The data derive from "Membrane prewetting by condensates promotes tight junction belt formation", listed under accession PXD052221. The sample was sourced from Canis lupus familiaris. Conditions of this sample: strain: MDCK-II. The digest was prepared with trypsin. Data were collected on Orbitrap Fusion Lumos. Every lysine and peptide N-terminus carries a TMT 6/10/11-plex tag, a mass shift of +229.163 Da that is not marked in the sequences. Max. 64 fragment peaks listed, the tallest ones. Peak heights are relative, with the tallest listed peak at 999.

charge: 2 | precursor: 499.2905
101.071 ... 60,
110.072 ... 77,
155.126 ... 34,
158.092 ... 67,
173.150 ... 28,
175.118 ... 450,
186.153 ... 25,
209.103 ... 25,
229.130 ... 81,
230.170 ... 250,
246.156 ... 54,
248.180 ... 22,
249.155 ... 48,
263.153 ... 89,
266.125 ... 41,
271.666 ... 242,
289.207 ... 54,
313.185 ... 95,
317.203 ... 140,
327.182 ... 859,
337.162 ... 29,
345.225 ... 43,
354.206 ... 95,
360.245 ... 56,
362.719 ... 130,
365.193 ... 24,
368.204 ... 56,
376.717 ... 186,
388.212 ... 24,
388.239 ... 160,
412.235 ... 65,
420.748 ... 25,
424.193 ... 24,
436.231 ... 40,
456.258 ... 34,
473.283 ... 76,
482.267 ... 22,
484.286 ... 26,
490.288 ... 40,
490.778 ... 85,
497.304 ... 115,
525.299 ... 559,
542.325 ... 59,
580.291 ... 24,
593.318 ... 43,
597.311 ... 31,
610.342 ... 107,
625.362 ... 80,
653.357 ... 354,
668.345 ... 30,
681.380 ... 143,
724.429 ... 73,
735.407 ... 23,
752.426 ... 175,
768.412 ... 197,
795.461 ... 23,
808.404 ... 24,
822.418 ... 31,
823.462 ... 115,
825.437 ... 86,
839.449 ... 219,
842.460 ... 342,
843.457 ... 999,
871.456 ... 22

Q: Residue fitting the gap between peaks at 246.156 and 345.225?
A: The distance between the peaks is 99.069, which fits the residue mass of valine (V), 99.068.

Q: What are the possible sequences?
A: SAHQVAR (99%)

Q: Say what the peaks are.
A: 101.071 imm(Q), 110.072 imm(H), 158.092 y1-NH3+, 175.118 y1+, 209.103 internal-AH, 229.130 y2-NH3+, 230.170 tag ion, 246.156 y2+, 266.125 internal-HQ, 289.207 a1+, 317.203 b1+, 327.182 b4++, 337.162 internal-AHQ, 345.225 y3+, 360.245 a2+, 365.193 internal-HQV, 368.204 b5-NH3++, 376.717 b5++, 388.239 b2+, 412.235 b6++, 436.231 internal-AHQV, 456.258 y4-NH3+, 473.283 y4+, 490.288 precursor-H2O++, 490.778 precursor-NH3++, 497.304 a3+, 525.299 b3+, 593.318 y5-NH3+, 610.342 y5+, 625.362 a4+, 653.357 b4+, 681.380 y6+, 724.429 a5+, 735.407 b5-NH3+, 752.426 b5+, 823.462 b6+

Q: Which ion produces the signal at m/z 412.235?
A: Ion b6++ is the peak at m/z 412.235: the first 6 residues (SAHQVA), charge 2+.

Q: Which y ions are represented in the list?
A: y1, y2, y3, y4, y5 and y6.

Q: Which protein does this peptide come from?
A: Multifunctional fusion protein (PKM, A0A8C0YZ82), residues 1018 to 1024 (not unique: other genes encoding it, 1).

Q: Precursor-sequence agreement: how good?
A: Compared with the calculated m/z (499.2907), the error amounts to -0.3 ppm.